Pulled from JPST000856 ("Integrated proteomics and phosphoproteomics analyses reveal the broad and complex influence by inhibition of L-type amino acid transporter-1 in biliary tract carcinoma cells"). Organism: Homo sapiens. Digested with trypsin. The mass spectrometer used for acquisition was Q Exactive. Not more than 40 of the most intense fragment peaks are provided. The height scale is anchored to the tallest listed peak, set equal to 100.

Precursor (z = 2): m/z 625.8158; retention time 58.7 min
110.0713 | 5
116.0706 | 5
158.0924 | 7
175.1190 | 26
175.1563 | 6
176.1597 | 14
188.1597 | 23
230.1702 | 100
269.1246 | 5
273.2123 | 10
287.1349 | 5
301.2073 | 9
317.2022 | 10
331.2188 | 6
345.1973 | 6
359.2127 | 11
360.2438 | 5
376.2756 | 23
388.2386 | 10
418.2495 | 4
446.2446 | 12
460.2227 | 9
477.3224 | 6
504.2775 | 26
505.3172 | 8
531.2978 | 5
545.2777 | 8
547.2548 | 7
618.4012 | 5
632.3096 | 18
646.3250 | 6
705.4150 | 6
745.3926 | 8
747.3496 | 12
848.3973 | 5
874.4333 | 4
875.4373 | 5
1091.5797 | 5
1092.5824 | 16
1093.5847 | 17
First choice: (+229.16)-SEWN(+0.98)TVER
Probability correct: 98%
Modified residues: a TMT 6/10/11-plex tag on the N-terminus and deamidation on N4 | Theoretical neutral mass: 1249.6142 Da | Error: +2.3 ppm | Explained intensity: 43% | Organism: Homo sapiens | Measured neutral mass: 1249.617 Da | Order not shown by the fragments: W3-N4, V6-E7
Explained peaks: y1-NH3+ = 158.0924; y1+ = 175.1190; cleaved tag = 230.1702; y2-NH3+ = 287.1349; b1+ = 317.2022; a2+ = 418.2495; b2+ = 446.2446; y4+ = 504.2775; b4+ = 747.3496; b5+ = 848.3973